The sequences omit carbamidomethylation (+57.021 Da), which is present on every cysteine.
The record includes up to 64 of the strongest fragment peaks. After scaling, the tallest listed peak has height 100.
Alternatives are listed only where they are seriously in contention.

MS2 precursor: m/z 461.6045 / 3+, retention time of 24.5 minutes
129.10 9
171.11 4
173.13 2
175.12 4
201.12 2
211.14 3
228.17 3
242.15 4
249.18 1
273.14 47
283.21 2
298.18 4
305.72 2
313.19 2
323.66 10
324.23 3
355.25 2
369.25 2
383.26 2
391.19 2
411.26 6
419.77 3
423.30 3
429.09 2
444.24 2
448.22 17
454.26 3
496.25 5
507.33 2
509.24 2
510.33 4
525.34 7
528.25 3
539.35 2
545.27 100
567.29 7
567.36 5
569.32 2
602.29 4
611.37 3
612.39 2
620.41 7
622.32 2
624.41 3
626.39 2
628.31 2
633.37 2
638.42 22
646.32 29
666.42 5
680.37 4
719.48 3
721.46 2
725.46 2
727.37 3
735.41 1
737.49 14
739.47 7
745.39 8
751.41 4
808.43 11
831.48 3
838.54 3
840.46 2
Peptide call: VKSPLLVTPGSER
Reliability: secure
Mods: none
Formula: C61H107N17O19
Explained intensity: 74%
Cleavages seen: 8 of 12
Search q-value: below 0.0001
Precursor neutral mass: 1381.792 Da
Residues the ladder does not order: V1-K2, S3-L5, S11-E12
Peak annotations: VT-28 internal = 173.13 | y1 = 175.12 | VT internal = 201.12 | b2-17 = 211.14 | b2 = 228.17 | y5(2+) = 273.14 | b3-17 = 298.18 | KSP internal = 313.19 | y6(2+) = 323.66 | PLL internal = 324.23 | b7(2+) = 369.25 | y3 = 391.19 | b8-17(2+) = 411.26 | b8(2+) = 419.77 | PLLV internal = 423.30 | y4 = 448.22 | b5-18 = 507.33 | b5 = 525.34 | y5-17 = 528.25 | y5 = 545.27 | y11-18(2+) = 569.32 | b6-18 = 620.41 | y6-18 = 628.31 | y12-18(2+) = 633.37 | b6 = 638.42 | y6 = 646.32 | b7-18 = 719.48 | y7-18 = 727.37 | b7 = 737.49 | y7 = 745.39 | b8 = 838.54 | y8-18 = 840.46

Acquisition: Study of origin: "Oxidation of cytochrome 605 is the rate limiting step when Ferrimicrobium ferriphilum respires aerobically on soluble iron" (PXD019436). The material is from Ferrimicrobium acidiphilum DSM 19497. Conditions of this sample: strain: DSM 19497; material: cells. The peptides result from digestion with trypsin. Measured on Orbitrap Fusion (HCD).